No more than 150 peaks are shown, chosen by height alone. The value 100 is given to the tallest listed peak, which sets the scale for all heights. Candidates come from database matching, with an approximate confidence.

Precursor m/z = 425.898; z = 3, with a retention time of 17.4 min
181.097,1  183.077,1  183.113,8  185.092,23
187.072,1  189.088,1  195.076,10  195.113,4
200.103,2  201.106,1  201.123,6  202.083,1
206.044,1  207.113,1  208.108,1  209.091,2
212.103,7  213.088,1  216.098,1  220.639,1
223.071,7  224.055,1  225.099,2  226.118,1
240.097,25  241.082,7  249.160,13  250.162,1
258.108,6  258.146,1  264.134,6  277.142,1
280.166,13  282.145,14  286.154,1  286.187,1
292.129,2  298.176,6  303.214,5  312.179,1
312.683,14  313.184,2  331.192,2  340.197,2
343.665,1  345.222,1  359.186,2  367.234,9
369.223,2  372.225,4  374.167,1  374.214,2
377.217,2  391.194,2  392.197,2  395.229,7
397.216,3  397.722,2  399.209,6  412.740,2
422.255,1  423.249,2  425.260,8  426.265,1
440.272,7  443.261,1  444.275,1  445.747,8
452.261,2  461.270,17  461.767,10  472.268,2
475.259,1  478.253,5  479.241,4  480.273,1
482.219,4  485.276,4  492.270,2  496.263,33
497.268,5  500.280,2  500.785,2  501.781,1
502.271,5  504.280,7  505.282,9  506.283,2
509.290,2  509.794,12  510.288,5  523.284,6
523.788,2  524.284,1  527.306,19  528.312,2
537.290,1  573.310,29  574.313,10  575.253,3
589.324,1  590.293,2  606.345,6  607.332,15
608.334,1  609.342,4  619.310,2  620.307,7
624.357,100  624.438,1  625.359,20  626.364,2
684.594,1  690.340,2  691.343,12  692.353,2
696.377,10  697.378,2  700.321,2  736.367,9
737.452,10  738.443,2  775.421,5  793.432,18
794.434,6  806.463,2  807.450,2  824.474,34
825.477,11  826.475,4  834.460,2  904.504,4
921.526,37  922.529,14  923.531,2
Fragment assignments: 183.113 SL-H2O internal, 185.092 PS internal, 195.113 PP internal, 201.123 SL internal, 220.639 y3^2, 225.099 SH internal, 226.118 QP internal, 240.097 b2-H2O, 241.082 b2-NH3, 258.108 b2, 264.134 PPS-H2O internal, 280.166 PSL-H2O internal, 282.145 PPS internal, 286.187 y2-NH3, 298.176 PSL internal, 303.214 y2, 312.683 y5^2, 313.184 y5^2 13C, 340.197 y9^3, 369.223 y6^2, 395.229 PPSL internal, 412.740 y7^2, 423.249 y3-NH3, 440.272 y3, 452.261 y8-H2O^2, 461.270 y8^2, 461.767 y8^2 13C, 478.253 PSHR internal, 509.290 y4-H2O, 509.794 y9^2, 527.306 y4, 528.312 y4 13C, 606.345 y5-H2O, 607.332 y5-NH3, 608.334 y5-NH3 13C, 624.357 y5, 625.359 y5 13C, 626.364 y5 13C2, 737.452 y6, 806.463 y7-H2O, 807.450 y7-NH3, 824.474 y7, 825.477 y7 13C, 826.475 y7 13C2, 904.504 y8-NH3, 921.526 y8, 922.529 y8 13C, 923.531 y8 13C2
Sequence: EQPPSLPSHRK
Probability correct: 99%
Alternative assignments: none close
Mods: none | Theoretical neutral mass: 1274.6731 Da | Bond coverage: 8 of 10 | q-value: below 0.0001 | Source protein: Uncharacterized protein (LMXM_31_0380, E9B2F9) | Residues the ladder does not order: E1-Q2, R10-K11

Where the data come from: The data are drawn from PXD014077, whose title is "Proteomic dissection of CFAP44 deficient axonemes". Sample from Leishmania mexicana MHOM/GT/2001/U1103. Sample details: strain: MHOM/GT/2001/U1103 Cas9 T7; material: flagellar skeletons (axonemes) of promastigotes; genotype: parental (Cas9 T7); extract: detergent- and salt-insoluble flagellar skeleton fraction. Cleavage enzyme: trypsin. Which instrument and fragmentation? Q Exactive and HCD.